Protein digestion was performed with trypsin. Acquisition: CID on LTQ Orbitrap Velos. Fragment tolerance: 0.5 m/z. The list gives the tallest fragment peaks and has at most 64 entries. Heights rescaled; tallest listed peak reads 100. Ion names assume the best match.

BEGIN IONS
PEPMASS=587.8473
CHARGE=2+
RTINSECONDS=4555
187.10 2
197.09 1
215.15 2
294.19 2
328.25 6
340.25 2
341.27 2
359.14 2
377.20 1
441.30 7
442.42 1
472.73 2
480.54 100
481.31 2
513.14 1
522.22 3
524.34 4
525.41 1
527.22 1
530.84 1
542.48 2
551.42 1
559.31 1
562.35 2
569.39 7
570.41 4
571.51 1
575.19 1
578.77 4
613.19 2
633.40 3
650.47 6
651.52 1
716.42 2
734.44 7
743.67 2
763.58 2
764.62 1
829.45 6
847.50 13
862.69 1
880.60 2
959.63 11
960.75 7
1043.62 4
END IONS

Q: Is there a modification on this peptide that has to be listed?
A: No, none.

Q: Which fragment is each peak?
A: 328.25 is y3 +PVL | 441.30 is y4 +I | 542.48 is y5 +T | 562.35 is b4 | 633.40 is b5 +A | 734.44 is b6 +T | 847.50 is b7 +I | 1043.62 is b9 +PV | 524.34 is y5-H2O | 716.42 is b6-H2O | 829.45 is b7-H2O | 442.42 is y4 M+1 | 525.41 is y5-H2O M+1

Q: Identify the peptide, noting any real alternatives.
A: {"VLYWATIPVL": "99%"}

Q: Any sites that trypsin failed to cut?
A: No missed cleavages.

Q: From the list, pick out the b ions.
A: b4, b5, b6, b7 and b9.